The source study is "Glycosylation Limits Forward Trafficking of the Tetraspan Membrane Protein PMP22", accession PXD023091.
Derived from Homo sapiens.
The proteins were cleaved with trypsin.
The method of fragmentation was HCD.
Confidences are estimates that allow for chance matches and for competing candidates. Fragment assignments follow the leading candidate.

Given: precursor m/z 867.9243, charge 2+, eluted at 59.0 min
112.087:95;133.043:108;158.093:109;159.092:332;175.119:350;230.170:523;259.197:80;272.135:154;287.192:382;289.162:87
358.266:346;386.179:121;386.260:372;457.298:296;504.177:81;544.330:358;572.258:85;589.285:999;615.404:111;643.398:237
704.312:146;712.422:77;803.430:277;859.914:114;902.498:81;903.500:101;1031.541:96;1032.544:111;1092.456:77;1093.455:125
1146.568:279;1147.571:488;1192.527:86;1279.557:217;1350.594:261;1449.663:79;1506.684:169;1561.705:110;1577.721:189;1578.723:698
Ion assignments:
- 175.12: y(1) +R
- 289.16: y(2) +N
- 589.29: y(4) +WN
- 704.31: y(5) +D
- 1092.46: y(8) +C[+57.0215]VE
- 287.19: b(1) +[+229.1629]-G
- 386.26: b(2) +V
- 457.30: b(3) +A
- 544.33: b(4) +S
- 643.40: b(5) +V
- 803.43: b(6) +C[+57.0215]
- 902.50: b(7) +V
- 1031.54: b(8) +E
- 1146.57: b(9) +D
- 158.09: y(1)-NH3
- 272.14: y(2)-NH3
- 386.18: y(3)-NH3
- 572.26: y(4)-NH3
- 259.20: a(1)
- 358.27: a(2)
- 615.40: a(5)
- 504.18: internal-C[+57.0215]VED
- 112.09: R-NH3 immonium
- 133.04: C(cam) immonium
- 159.09: W immonium
- 230.17: intact tag
- 1032.54: b(8) 13C
Proposed peptides:
1. [+229.1629]-GVASVC[+57.0215]VEDWNNR, 0.99
Formula: C70[13C]4H116N21[15N]O24S
Calculated mass: 1733.8358 Da
Precursor error: -1.0 ppm
Bonds covered: 11 of 12
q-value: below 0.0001
Observed mass: 1733.834 Da